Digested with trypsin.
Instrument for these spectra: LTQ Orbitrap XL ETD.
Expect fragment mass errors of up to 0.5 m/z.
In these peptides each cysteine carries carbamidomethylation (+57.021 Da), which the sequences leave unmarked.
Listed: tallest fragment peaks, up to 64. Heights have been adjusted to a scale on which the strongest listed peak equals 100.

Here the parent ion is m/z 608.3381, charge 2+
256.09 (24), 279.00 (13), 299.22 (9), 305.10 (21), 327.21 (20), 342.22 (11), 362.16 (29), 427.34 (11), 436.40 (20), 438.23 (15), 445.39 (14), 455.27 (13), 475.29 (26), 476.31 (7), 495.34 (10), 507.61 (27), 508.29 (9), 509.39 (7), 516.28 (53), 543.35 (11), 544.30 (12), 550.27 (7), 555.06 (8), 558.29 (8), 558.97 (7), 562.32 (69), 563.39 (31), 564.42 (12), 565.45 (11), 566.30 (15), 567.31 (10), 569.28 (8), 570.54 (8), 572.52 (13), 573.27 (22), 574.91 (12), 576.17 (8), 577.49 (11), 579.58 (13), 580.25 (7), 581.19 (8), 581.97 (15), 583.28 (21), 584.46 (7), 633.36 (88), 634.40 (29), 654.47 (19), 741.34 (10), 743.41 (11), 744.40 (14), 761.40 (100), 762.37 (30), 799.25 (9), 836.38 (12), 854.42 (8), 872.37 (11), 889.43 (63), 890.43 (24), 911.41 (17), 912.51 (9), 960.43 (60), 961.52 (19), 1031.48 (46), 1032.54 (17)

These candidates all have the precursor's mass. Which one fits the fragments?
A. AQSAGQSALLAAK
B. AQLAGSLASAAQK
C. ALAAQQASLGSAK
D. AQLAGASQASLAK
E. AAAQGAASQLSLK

C, that is, ALAAQQASLGSAK.

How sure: 0.99
Assigned peaks: 256.09 b3; 299.22 a4; 305.10 y3; 327.21 b4; 362.16 y4; 438.23 b5-17; 445.39 y9^2; 455.27 b5; 475.29 y5; 476.31 y5 13C; 516.28 y11^2; 544.30 y6-18; 562.32 y6; 563.39 y6 13C; 566.30 b6-17; 583.28 b6; 584.46 b6 13C; 633.36 y7; 634.40 y7 13C; 741.34 b8; 743.41 y8-18; 744.40 y8-17; 761.40 y8; 762.37 y8 13C; 836.38 b9-18; 854.42 b9; 872.37 y9-17; 889.43 y9; 890.43 y9 13C; 911.41 b10; 912.51 b10 13C; 960.43 y10; 961.52 y10 13C; 1031.48 y11; 1032.54 y11 13C